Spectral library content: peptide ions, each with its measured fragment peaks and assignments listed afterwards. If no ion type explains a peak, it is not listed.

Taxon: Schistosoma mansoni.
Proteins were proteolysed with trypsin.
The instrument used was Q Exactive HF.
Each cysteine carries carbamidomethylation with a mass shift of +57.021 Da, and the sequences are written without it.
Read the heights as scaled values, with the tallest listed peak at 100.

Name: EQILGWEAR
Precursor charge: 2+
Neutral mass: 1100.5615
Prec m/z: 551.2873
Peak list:
84.045=21 [immonium E-H2O]
86.097=100 [immonium L/I]
101.071=4 [immonium Q]
102.055=14 [a_1]
158.092=4 [y_1-NH3]
175.119=20 [y_1]
240.097=18 [b_2-H2O]
246.156=5 [y_2]
258.108=11 [b_2]
353.181=13 [b_3-H2O]
375.202=3 [y_3]
561.275=4 [y_4]
618.296=61 [y_5]
731.381=51 [y_6]
844.464=36 [y_7]
//
Posterior probability: 99%

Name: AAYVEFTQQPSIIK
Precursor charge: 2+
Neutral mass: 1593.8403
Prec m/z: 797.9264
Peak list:
120.081=9 [immonium F]
129.102=5 [y_1-H2O]
130.086=3 [y_1-NH3]
136.075=100 [immonium Y]
147.112=7 [y_1]
229.118=5 [internal-VE]
235.144=19 [internal-YV-CO]
260.196=5 [y_2]
263.139=6 [internal-YV]
298.176=8 [internal-PSI]
306.144=32 [b_3]
377.217=6 [a_4]
405.212=5 [b_4]
557.365=65 [y_5]
668.398=9 [y_6-NH3]
914.532=32 [y_8]
1061.598=33 [y_9]
1190.638=54 [y_10]
//
Posterior probability: 99%

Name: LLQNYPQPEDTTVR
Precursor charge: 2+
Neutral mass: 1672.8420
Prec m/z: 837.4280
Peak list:
136.076=5 [immonium Y]
158.092=1 [y_1-NH3]
175.119=4 [y_1]
199.180=5 [a_2]
226.118=3 [internal-PQ]
227.175=4 [b_2]
242.149=2 [internal-LQ]
243.109=5 [internal-QN]
278.115=1 [internal-NY]
355.235=2 [b_3]
356.194=1 [internal-LQN]
406.173=2 [internal-QNY]
452.249=1 [b_4-NH3]
469.278=1 [b_4]
476.280=8 [y_4]
519.255=2 [internal-LQNY]
591.310=2 [y_5]
632.338=4 [b_5]
817.404=26 [y_7]
945.461=2 [y_8]
1042.514=100 [y_9]
1205.577=8 [y_10]
1319.621=13 [y_11]
//
Posterior probability: 99%

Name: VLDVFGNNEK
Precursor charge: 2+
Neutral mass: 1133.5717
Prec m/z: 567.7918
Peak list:
84.081=9 [immonium K-NH3]
86.097=100 [immonium L/I]
87.055=2 [immonium N]
102.055=2 [immonium E]
120.081=10 [immonium F]
129.102=6 [y_1-H2O]
130.086=4 [y_1-NH3]
147.113=8 [y_1]
185.165=85 [a_2]
213.159=29 [b_2]
216.098=2 [internal-NE-CO]
219.148=2 [internal-VF-CO]
229.117=5 [internal-LD]
244.092=3 [internal-NE]
247.144=2 [internal-VF]
258.144=5 [y_2-H2O]
276.155=6 [y_2]
319.139=3 [internal-FGN]
328.186=38 [b_3]
373.171=5 [y_3-NH3]
390.198=10 [y_3]
487.214=2 [y_4-NH3]
504.243=5 [y_4]
544.238=3 [y_5-NH3]
561.262=29 [y_5]
691.305=7 [y_6-NH3]
708.328=72 [y_6]
790.371=3 [y_7-NH3]
807.397=36 [y_7]
922.424=72 [y_8]
1035.507=7 [y_9]
//
Posterior probability: 99%

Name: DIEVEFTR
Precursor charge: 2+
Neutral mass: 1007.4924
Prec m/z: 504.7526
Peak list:
72.081=9 [immonium V]
74.061=1 [immonium T]
84.045=5 [immonium E-H2O]
86.097=77 [immonium L/I]
88.039=3 [a_1]
102.055=5 [immonium E]
120.081=4 [immonium F]
175.119=14 [y_1]
201.123=100 [a_2]
211.107=3 [b_2-H2O]
215.138=3 [internal-IE-CO]
229.118=22 [b_2]
243.133=3 [internal-IE]
249.123=2 [internal-FT]
259.139=6 [y_2-NH3]
276.166=7 [y_2]
358.160=5 [b_3]
406.208=4 [y_3-NH3]
423.234=12 [y_3]
534.266=3 [y_4-H2O]
552.277=30 [y_4]
651.345=39 [y_5]
762.375=13 [y_6-H2O]
780.382=74 [y_6]
//
Posterior probability: 99%